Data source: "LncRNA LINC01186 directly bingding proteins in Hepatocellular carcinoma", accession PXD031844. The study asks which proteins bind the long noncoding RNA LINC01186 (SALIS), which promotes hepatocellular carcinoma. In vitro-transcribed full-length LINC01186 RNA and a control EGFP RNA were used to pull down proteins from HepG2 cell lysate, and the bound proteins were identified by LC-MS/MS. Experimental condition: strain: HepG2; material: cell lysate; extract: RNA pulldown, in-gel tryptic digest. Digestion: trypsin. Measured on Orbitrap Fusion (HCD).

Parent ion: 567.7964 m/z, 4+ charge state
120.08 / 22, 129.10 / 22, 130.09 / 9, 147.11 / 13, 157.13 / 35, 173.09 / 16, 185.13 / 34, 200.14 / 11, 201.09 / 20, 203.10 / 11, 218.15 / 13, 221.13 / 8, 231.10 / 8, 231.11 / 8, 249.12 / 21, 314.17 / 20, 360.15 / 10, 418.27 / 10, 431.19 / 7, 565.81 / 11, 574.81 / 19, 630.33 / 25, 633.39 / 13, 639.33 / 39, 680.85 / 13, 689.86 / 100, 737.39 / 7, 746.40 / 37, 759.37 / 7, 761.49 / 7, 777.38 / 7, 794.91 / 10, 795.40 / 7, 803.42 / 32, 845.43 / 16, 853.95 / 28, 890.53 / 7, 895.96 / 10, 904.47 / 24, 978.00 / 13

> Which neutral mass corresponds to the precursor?
2267.156 Da, where the mass equals 4 times (m/z − 1.00728).

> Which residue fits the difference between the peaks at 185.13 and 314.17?
gap=129.04; residue=glutamate (E); residue mass=129.04

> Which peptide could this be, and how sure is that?
* IAEFTTNLTEEEEKSKSLAK (almost certain)

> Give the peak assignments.
120.08  immonium F
129.10  y1-H2O
130.09  y1-NH3
147.11  y1
157.13  a2
173.09  int(AE-CO)
185.13  b2
200.14  y2-H2O
201.09  int(AE)
203.10  int(TT)
218.15  y2
221.13  int(FT-CO)
231.10  int(TE)
231.11  int(FT-H2O)
249.12  int(FT)
314.17  b3
418.27  y4
565.81  y10-H2O++
574.81  y10++
630.33  y11-H2O++
633.39  y6
639.33  y11++
680.85  y12-H2O++
689.86  y12++
737.39  y13-H2O++
746.40  y13++
759.37  b7-H2O
761.49  y7
777.38  b7
794.91  y14-NH3++
803.42  y14++
845.43  y15-NH3++
853.95  y15++
890.53  y8
895.96  y16-NH3++
904.47  y16++
978.00  y17++

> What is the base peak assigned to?
For m/z 689.86, the assignment is y12++: the last 12 residues (TEEEEKSKSLAK), charge 2+.